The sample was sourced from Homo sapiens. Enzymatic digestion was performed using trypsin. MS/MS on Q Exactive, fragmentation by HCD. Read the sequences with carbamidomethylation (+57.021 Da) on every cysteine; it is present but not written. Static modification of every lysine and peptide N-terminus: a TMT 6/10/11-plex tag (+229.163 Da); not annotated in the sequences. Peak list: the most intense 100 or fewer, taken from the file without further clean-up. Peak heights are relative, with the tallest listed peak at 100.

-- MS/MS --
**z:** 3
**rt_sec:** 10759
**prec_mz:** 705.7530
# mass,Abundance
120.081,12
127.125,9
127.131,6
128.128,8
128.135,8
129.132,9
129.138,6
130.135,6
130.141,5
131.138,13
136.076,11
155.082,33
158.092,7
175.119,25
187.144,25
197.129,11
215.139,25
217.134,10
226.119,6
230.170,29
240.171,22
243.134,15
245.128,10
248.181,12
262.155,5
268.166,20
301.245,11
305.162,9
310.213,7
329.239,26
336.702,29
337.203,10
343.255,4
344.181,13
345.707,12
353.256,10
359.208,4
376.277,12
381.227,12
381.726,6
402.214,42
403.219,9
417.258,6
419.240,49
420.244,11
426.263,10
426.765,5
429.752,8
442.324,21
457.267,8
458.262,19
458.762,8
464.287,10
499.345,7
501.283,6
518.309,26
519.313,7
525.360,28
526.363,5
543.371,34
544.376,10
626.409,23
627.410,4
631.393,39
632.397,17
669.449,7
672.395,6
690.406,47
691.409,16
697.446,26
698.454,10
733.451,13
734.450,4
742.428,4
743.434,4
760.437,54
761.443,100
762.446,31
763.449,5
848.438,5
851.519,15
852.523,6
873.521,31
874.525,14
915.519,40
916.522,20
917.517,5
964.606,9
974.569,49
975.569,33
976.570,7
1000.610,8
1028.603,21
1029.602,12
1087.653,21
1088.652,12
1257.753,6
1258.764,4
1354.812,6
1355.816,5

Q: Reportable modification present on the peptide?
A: Yep: oxidation on M4.

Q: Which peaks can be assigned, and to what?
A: 175.119 y1, 419.240 y3, 518.309 y4, 631.393 y5, 760.437 y6, 873.521 y7, 974.569 y8, 1087.653 y9, 1257.753 y11, 1354.812 y12, 329.239 b1, 442.324 b2, 543.371 b3, 690.406 b4, 761.443 b5, 915.519 b7, 1028.603 b8, 158.092 y1-NH3, 305.162 y2-NH3, 402.214 y3-NH3, 501.283 y4-NH3, 742.428 y6-H2O, 525.360 b3-H2O, 626.409 b4-CH4SO, 672.395 b4-H2O, 697.446 b5-CH4SO, 851.519 b7-CH4SO, 964.606 b8-CH4SO, 301.245 a1, 733.451 a5, 1000.610 a8, 155.082 internal-PG, 187.144 internal-LT-CO, 197.129 internal-VP, 215.139 internal-LT, 217.134 internal-PF-CO, 226.119 internal-APG, 243.134 internal-LE, 245.128 internal-PF, 268.166 internal-PGL, 310.213 internal-IVP, 344.181 internal-TLE, 457.267 internal-ITLE, 120.081 immonium F, 230.170 tag ion, 127.125 reporter, 127.131 reporter, 128.128 reporter, 128.135 reporter, 129.132 reporter, 129.138 reporter, 130.135 reporter, 130.141 reporter, 131.138 reporter, 403.219 y3-NH3 isotope, 420.244 y3 isotope, 519.313 y4 isotope, 526.363 b3-H2O isotope, 544.376 b3 isotope, 627.410 b4-CH4SO isotope, 632.397 y5 isotope, 691.409 b4 isotope, 698.454 b5-CH4SO isotope, 734.450 a5 isotope, 743.434 y6-H2O isotope, 762.446 b5 isotope, 763.449 b5 2nd isotope, 852.523 b7-CH4SO isotope, 874.525 y7 isotope, 916.522 b7 isotope, 975.569 y8 isotope, 976.570 y8 2nd isotope, 1029.602 b8 isotope, 1088.652 y9 isotope, 1258.764 y11 isotope, 1355.816 y12 isotope

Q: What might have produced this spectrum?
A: VLTM(+15.99)APGLITLEIVPFR
Confidence in the match: 0.99

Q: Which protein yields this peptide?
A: Bifunctional 3'-phosphoadenosine 5'-phosphosulfate synthase 1 (PAPSS1, O43252), residues 545 to 561.

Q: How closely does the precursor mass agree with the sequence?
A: Theoretical m/z 705.7532; mass error -0.2 ppm.

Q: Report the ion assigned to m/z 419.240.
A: m/z 419.240 is due to y3, that is, the last 3 residues (PFR), charge 1+.